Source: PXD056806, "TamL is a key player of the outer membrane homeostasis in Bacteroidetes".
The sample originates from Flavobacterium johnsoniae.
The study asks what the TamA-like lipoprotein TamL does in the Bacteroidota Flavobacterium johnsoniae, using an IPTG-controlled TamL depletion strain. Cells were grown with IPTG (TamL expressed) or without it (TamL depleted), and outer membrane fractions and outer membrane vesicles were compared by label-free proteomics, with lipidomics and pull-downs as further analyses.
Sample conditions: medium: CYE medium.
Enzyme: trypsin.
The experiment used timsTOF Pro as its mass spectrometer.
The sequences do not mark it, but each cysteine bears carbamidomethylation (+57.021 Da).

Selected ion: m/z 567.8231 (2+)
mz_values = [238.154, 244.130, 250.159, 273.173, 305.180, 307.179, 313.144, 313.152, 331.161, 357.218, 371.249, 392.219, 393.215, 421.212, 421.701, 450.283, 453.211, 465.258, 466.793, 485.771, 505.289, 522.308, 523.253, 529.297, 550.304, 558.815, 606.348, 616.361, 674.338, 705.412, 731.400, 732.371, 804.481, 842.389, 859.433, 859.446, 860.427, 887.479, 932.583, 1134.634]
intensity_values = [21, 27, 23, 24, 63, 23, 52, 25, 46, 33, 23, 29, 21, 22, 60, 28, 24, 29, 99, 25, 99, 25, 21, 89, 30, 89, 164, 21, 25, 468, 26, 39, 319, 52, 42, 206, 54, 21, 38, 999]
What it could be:
- SDKVVTLSGTK (prob. 99%)
PTMs: none
Chemical formula: C48H87N13O18
Theoretical neutral mass: 1133.6292 Da
Error: +2.2 ppm
Bonds covered: 8 of 10
Protein match: Uncharacterized conserved protein (SAMN05444388_11022, A0A1M5SJA8)
Location: 245-255
Observed mass: 1133.632 Da
Termini: one end was not made by the enzyme
Peaks accounted for:
ion	m/z
int. DK	244.130
y3	305.180
b3-H2O	313.152
b3	331.161
y4	392.219
y9^2+	466.793
b10-H2O^2+	485.771
y5	505.289
b5	529.297
prec-H2O^2+	558.815
y6	606.348
y7	705.412
y8	804.481
b9	887.479
y9	932.583
prec	1134.634